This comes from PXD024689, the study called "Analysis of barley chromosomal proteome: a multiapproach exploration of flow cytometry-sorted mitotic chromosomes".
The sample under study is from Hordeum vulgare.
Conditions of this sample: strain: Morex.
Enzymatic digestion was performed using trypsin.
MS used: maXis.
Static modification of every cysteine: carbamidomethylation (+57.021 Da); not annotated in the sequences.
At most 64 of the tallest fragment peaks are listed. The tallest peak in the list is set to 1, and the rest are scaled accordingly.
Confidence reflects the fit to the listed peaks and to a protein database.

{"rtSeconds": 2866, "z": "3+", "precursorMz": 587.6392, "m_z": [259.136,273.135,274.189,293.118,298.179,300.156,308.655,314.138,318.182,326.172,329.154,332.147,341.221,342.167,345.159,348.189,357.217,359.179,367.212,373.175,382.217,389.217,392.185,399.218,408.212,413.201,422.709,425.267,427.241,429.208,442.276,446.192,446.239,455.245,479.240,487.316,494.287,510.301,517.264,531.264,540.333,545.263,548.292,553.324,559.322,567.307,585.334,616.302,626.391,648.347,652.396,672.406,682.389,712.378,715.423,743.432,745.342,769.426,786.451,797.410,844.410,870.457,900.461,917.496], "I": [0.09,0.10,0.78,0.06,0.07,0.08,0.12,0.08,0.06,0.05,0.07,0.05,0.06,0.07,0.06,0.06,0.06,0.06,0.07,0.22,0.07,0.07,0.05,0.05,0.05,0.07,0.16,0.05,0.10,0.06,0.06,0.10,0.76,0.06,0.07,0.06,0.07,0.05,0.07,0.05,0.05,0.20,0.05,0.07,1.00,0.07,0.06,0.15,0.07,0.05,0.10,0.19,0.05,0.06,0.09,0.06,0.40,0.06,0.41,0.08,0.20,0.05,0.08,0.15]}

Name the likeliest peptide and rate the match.
HGHNVAEVMNLIGDVR
ID confidence: confident

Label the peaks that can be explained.
273.135 -> b5(2+), 274.189 -> y2, 300.156 -> internal VAE, 308.655 -> b6(2+), 314.138 -> b3-18, 332.147 -> b3, 341.221 -> internal NLI, 345.159 -> internal VMN, 359.179 -> internal MNL, 373.175 -> b7(2+), 389.217 -> y3, 422.709 -> b8(2+), 429.208 -> y4-17, 446.192 -> b4, 446.239 -> y4, 517.264 -> a5, 545.263 -> b5, 559.322 -> y5, 616.302 -> b6, 672.406 -> y6, 745.342 -> b7, 769.426 -> y7-17, 786.451 -> y7, 844.410 -> b8, 900.461 -> y8-17, 917.496 -> y8

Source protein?
ribose-phosphate diphosphokinase (LOC123405005, A0A8I6XY19), residues 309 to 324 (shared; other genes: 1).

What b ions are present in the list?
b3, b4, b5, b6, b7 and b8.

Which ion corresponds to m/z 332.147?
The identity of the m/z 332.147 peak is b3: the first 3 residues (HGH), charge 1+.

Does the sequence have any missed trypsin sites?
None were missed.